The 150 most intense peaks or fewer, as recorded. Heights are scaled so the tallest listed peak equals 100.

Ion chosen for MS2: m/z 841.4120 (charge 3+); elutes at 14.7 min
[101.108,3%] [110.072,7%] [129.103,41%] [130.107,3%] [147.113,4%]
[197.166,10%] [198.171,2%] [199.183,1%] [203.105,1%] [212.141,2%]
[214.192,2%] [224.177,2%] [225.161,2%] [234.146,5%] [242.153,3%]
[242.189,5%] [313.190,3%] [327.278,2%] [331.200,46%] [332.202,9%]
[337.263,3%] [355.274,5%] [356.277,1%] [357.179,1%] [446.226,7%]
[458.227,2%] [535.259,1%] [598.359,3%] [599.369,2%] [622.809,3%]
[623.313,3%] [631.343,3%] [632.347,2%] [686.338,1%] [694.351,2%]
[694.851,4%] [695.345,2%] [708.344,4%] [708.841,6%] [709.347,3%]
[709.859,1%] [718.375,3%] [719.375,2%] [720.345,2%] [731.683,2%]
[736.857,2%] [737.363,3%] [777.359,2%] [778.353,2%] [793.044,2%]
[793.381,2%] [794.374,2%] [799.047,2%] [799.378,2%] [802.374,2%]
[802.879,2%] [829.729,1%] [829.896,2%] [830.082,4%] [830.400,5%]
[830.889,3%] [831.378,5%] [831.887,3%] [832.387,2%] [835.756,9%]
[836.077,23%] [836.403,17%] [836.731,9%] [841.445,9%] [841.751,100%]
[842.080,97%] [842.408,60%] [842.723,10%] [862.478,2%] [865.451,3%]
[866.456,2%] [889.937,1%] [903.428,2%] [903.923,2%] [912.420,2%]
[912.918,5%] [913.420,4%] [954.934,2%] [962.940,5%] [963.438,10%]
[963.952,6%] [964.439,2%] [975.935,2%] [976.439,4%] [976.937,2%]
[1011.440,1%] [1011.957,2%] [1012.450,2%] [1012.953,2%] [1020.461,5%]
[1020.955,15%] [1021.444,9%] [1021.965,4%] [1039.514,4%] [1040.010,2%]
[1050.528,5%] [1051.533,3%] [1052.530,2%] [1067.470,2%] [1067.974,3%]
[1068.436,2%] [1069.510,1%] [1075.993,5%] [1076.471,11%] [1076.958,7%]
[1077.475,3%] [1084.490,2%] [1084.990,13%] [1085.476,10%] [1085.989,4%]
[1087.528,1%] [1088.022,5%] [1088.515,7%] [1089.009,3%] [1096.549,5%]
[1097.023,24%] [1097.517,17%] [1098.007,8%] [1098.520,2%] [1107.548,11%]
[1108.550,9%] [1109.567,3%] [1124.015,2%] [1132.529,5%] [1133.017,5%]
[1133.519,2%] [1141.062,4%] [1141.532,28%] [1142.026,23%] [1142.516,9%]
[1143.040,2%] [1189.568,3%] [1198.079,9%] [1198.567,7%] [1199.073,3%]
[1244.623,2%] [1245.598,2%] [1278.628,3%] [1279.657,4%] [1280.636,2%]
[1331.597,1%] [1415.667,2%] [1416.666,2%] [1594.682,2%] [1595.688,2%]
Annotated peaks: 147.113 -> y1 +K, 234.146 -> y2 +S, 331.200 -> y3 +P, 446.226 -> y4 +D, 631.343 -> y6 +GK, 718.375 -> y7 +S, 865.451 -> y8 +F, 1050.528 -> y11 +GGA, 1244.623 -> y13 +HG, 622.809 -> y13++, 802.374 -> y17++, 830.889 -> y18++ +G, 912.420 -> y19++ +Y, 962.940 -> y20++ +T, 1020.461 -> y21++ +D, 1084.490 -> y22++ +Q, 242.189 -> b2 +KI, 355.274 -> b3 +I, 598.359 -> b5 +QD, 862.478 -> b7 +TY, 1107.548 -> b10 +GGM, 1278.628 -> b12 +GN, 1415.667 -> b13 +H, 708.344 -> b13++, 736.857 -> b14++ +G, 129.103 -> y1-H2O, 313.190 -> y3-H2O, 903.428 -> y19-H2O++, 1011.440 -> y21-H2O++, 1011.957 -> y21-NH3++, 1132.529 -> y23-NH3++, 224.177 -> b2-H2O, 225.161 -> b2-NH3, 337.263 -> b3-H2O, 1087.528 -> b22-H2O++, 1088.022 -> b22-NH3++, 101.108 -> a1, 214.192 -> a2, 327.278 -> a3, 357.179 -> internal IQD, 458.227 -> internal IQDT, 110.072 -> immonium H, 130.107 -> y1-H2O isotope, 332.202 -> y3 isotope, 356.277 -> b3 isotope, 623.313 -> y13++ isotope, 632.347 -> y6 isotope, 708.841 -> b13++ isotope, 709.347 -> b13++ 2nd isotope, 719.375 -> y7 isotope, 802.879 -> y17++ isotope, 866.456 -> y8 isotope, 903.923 -> y19-H2O++ isotope, 963.438 -> y20++ isotope, 1012.450 -> y21-NH3++ isotope, 1012.953 -> y21-NH3++ 2nd isotope, 1051.533 -> y11 isotope, 1052.530 -> y11 2nd isotope, 1088.515 -> b22-NH3++ isotope, 1089.009 -> b22-NH3++ 2nd isotope, 1108.550 -> b10 isotope, 1416.666 -> b13 isotope
Candidates:
#1 KIIQDTYGGMGNHGGGAFSGKDPSK [almost certain, 99%]
Modified residues: none; Chemical formula: C108H168N32O36S; Precursor mass error: +4.8 ppm; Share of listed intensity explained: 30%; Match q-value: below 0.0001; Measured neutral mass: 2521.214 Da; Order taken from the database: K1-I2, G9-M10, G11-N12, G15-A17, G20-K21

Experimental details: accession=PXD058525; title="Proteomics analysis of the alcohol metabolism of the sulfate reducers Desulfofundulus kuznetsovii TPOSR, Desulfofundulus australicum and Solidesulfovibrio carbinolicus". Sample conditions: material: cells; genotype: wild type; treatment: electron donor: ethanol; dose: 20 mM; medium: sulfate basal medium with cobalt and vitamin B12; time: mid-exponential phase. Proteins were digested with trypsin. Precursors were fragmented using HCD; instrument: Orbitrap Exploris 480.